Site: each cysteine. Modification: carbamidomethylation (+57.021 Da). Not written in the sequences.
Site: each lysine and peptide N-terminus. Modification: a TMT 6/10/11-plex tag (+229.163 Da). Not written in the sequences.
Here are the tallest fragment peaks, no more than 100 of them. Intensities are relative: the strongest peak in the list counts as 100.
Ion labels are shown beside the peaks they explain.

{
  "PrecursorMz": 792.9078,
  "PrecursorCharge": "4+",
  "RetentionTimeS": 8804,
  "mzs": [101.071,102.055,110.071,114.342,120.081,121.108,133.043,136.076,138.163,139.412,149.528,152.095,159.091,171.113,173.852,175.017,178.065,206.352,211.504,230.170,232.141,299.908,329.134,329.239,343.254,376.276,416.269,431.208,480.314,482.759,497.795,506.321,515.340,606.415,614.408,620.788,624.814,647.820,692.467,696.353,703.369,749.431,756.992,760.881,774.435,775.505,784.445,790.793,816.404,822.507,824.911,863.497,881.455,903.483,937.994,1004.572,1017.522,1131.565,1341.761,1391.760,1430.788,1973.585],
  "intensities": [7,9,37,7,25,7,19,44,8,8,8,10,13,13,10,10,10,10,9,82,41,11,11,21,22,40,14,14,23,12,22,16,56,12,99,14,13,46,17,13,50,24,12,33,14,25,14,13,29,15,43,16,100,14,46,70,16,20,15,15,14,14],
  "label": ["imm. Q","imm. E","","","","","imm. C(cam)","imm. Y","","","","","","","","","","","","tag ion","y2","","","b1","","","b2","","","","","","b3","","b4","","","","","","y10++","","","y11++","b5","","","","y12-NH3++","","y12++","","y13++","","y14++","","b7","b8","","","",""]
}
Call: VSVVCQDNYIIQDAEEIVCKDGR (99%)
Modified residues: only the fixed ones | Molecular formula: C129[13C]8H224N34[15N]2O45S2 | Monoisotopic mass: 3167.5997 Da | Intensity explained: 50% | Backbone bonds with an ion: 13 of 22 | Protein: Sushi domain-containing protein (CFH, A0ABI7ZF47) | Residues: 834-856 | Protein's organism: Felis catus | Neutral mass: 3167.602 Da

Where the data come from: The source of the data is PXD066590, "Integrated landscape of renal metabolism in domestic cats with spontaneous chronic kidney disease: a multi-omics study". This one is from Felis catus. The protein sample was treated with trypsin for digestion. Acquired on Orbitrap Fusion Lumos.